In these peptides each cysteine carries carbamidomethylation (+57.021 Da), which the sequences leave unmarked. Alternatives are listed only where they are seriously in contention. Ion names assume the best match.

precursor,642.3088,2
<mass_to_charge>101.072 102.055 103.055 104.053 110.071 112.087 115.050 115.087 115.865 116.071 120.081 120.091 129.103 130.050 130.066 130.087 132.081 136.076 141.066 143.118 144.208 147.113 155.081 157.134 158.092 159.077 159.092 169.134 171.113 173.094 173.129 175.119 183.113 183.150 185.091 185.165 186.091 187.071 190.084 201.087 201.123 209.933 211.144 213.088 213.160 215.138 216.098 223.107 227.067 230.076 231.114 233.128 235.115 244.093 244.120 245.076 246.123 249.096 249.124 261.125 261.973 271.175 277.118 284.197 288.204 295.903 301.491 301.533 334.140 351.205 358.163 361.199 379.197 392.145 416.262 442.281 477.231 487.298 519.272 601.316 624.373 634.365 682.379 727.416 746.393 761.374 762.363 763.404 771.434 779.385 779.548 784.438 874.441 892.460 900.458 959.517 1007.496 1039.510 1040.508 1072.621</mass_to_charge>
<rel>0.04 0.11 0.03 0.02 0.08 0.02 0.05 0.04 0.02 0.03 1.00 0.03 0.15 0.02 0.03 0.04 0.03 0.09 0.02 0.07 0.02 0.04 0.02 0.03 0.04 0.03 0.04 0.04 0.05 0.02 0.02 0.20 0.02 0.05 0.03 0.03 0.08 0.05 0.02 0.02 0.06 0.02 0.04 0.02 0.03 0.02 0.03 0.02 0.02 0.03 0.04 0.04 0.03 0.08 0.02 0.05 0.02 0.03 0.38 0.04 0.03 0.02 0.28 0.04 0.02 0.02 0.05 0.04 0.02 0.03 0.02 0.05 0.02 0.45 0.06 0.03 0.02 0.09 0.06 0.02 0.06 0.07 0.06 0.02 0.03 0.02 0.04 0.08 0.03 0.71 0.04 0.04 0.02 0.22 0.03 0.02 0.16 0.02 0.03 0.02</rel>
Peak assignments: 102.055 (immonium E), 112.087 (immonium R-NH3), 120.081 (immonium F), 136.076 (immonium Y), 141.066 (int. SA-H2O), 158.092 (y1-NH3), 159.077 (int. SA), 159.092 (immonium W), 175.119 (y1), 183.150 (int. LP-CO), 211.144 (int. LP), 227.067 (int. ED-H2O), 233.128 (int. PY-CO), 245.076 (int. ED), 249.124 (a2), 261.125 (int. PY), 277.118 (b2), 358.163 (int. EDL), 361.199 (y2), 392.145 (b3), 519.272 (y4), 761.374 (y6-H2O), 762.363 (y6-NH3), 779.385 (y6), 892.460 (y7), 1007.496 (y8)
Proposed peptide: FEDLPYSAWR
ID confidence: high, 99%
Chemical formula: C61H82N14O17 | Monoisotopic mass: 1282.5982 Da | Mass error: +3.7 ppm | Explained intensity: 61% | Precursor neutral mass: 1282.603 Da | Order not fixed by the main ion series: F1-E2, P5-Y6, S7-A8

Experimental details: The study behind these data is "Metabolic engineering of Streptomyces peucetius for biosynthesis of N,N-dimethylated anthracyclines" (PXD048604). Taxon: Streptomyces peucetius subsp. caesius. Digested with trypsin. Instrument: Q Exactive HF, HCD.